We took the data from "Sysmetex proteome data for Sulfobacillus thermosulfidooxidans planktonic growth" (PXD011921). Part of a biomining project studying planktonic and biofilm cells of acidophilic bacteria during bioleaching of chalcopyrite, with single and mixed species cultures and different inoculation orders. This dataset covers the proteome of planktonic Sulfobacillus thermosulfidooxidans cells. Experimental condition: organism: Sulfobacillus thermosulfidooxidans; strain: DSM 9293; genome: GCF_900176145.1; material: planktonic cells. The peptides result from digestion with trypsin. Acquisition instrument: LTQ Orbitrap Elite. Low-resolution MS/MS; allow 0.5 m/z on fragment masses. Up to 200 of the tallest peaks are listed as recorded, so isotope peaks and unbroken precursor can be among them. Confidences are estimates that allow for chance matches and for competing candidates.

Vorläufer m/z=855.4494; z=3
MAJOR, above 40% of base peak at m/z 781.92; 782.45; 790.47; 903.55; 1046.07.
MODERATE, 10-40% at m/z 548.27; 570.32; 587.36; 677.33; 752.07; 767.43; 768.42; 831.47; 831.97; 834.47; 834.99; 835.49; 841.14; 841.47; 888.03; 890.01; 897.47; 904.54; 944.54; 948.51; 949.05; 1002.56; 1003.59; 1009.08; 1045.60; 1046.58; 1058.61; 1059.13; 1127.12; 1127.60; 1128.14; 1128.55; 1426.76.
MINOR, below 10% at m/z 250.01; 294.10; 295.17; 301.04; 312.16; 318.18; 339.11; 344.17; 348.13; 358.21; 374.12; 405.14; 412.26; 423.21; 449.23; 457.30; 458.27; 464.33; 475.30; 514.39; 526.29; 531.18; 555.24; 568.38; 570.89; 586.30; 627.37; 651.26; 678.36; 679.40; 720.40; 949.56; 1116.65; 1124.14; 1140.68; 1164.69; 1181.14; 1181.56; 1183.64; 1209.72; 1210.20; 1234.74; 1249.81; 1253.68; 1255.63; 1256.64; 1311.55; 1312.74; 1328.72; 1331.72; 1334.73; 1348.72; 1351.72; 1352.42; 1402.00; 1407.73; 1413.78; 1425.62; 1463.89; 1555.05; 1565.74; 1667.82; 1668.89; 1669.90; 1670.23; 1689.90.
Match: TPIYGHVEPGLFNHVILEVMNGK
Match probability: 0.99
Modified residues: none | Bonds covered: 19 of 22 | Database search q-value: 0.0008 | Measured neutral mass: 2563.326 Da | Residues the ladder does not order: T1-P2, G5-H6, P9-G10
Peak identities: y(8) 903.55; b(14)(2+) 781.92; y(7) 790.47; y(15)(2+) 834.47; b(7) 768.42; b(15)(2+) 831.47; y(8) isotope 904.54; y(19)(2+) 1045.60; b(8) 897.47; y(20)(2+) 1127.12; y(9) 1002.56; y(20)(3+) 752.07; b(18)(2+) 1009.08; b(19)(2+) 1058.61; b(16)(2+) 888.03; y(6) 677.33; y(16)-H2O(2+) 890.01; y(5) 548.27; b(17)(2+) 944.54; y(10)(2+) 570.32; y(17)(2+) 948.51; b(20)(2+) 1124.14; b(11) 1164.69; b(21)(2+) 1181.14; y(11)(2+) 627.37; b(4) 475.30; y(4) 449.23; b(12) 1311.55; b(6)-H2O 651.26; b(3) 312.16; y(6) isotope 678.36; b(13) 1425.62; y(15) 1667.82; y(21)(2+) 1183.64; b(22)(2+) 1209.72; y(5)-NH3 531.18; b(4)-H2O 457.30; y(15) isotope 1668.89; y(3) 318.18; y(11) 1253.68; b(10)(2+) 526.29; b(12) isotope 1312.74; b(5)-H2O 514.39; b(13)-H2O 1407.73